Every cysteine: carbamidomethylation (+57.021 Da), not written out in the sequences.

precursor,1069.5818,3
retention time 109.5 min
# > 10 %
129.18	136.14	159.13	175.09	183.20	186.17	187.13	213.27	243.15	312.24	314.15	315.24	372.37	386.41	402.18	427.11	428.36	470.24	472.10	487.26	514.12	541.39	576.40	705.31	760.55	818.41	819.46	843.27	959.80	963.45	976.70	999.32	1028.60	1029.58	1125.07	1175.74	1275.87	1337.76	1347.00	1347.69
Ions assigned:
576.40 y6+
705.31 y7+ +E
818.41 y8+ +L
1028.60 y10+ +PI
1175.74 y11+ +F
1275.87 y23++
1347.00 y25++ +AA
186.17 b2+ +GK
402.18 b4+ +DT
959.80 b18++
136.14 imm. Y
1029.58 y10+ 13C
Possible identities:
  GKDTIAATGNILRDYLTDLFPILELGTSAK (90%)
Modified residues: none; Elemental formula: C144H236N36O46; Monoisotopic mass: 3205.7234 Da; Mass error: +0.0 ppm; Intensity explained: 33%; Taxon: Mycolicibacterium smegmatis; Order not fixed by the main ion series: G1-K2, D3-T4, T8-D18, P21-I22, L25-K30

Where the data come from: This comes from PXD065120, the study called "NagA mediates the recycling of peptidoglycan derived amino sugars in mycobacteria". Origin (species): Mycolicibacterium smegmatis. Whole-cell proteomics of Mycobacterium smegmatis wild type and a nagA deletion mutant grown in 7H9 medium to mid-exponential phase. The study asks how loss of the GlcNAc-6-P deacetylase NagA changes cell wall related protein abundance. Conditions of this sample: material: whole cells; medium: Middlebrook 7H9; time: mid-exponential phase (OD600 0.8); genotype: wild type. The digest was prepared with trypsin. The instrument in this experiment was Orbitrap Fusion. Fragments were measured at unit resolution, so match them within 0.5 m/z.